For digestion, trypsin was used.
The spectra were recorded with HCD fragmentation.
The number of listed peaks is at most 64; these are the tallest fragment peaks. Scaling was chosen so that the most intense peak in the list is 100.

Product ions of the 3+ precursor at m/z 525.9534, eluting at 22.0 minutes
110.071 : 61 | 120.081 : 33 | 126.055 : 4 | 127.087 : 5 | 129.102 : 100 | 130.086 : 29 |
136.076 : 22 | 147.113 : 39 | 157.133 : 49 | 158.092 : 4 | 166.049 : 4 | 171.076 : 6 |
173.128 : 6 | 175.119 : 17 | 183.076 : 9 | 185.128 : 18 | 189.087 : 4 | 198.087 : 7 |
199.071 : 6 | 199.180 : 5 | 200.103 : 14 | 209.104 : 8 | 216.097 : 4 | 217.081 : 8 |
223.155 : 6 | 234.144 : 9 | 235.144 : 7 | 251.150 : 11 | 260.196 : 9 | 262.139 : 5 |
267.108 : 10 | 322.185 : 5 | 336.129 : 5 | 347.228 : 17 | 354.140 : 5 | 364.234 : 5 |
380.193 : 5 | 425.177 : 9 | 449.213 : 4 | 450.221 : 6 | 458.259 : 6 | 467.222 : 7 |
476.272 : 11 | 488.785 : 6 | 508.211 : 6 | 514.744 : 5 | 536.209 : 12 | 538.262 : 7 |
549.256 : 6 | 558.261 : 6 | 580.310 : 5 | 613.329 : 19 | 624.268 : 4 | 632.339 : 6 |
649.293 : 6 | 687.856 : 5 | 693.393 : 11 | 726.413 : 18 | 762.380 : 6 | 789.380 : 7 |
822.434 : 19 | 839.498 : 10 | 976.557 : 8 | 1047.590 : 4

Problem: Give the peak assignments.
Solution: [(147.113, "y_1"), (260.196, "y_2"), (347.228, "y_3"), (476.272, "y_4"), (613.329, "y_5"), (726.413, "y_6"), (839.498, "y_7"), (976.557, "y_8"), (488.785, "y_8 2+"), (1047.590, "y_9"), (632.339, "y_11 2+"), (185.128, "b_2"), (129.102, "y_1-H2O"), (130.086, "y_1-NH3"), (458.259, "y_4-H2O"), (580.310, "y_10-NH3 2+"), (687.856, "y_12-NH3 2+"), (157.133, "a_2"), (189.087, "internal SE-CO"), (198.087, "internal QS-H2O"), (199.071, "internal SE-H2O"), (200.103, "internal AQ"), (209.104, "internal AH"), (216.097, "internal QS"), (217.081, "internal SE"), (223.155, "internal HI-CO"), (251.150, "internal HI"), (267.108, "internal HE"), (322.185, "internal AHI"), (336.129, "internal HES-H2O"), (354.140, "internal HES"), (364.234, "internal HII"), (380.193, "internal IHE"), (425.177, "internal SEAH"), (467.222, "internal IHES"), (110.071, "immonium H")]

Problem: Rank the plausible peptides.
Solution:
#1 LAQSEAHIIHESLK (99%)

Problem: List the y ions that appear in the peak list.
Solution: y1, y2, y3, y4, y5, y6, y7, y8, y9 and y11.

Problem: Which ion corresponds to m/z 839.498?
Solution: The signal at m/z 839.498 corresponds to y_7, namely the last 7 residues (IIHESLK), charge 1+.

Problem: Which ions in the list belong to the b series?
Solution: b2.

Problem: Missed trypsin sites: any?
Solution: No missed cleavages.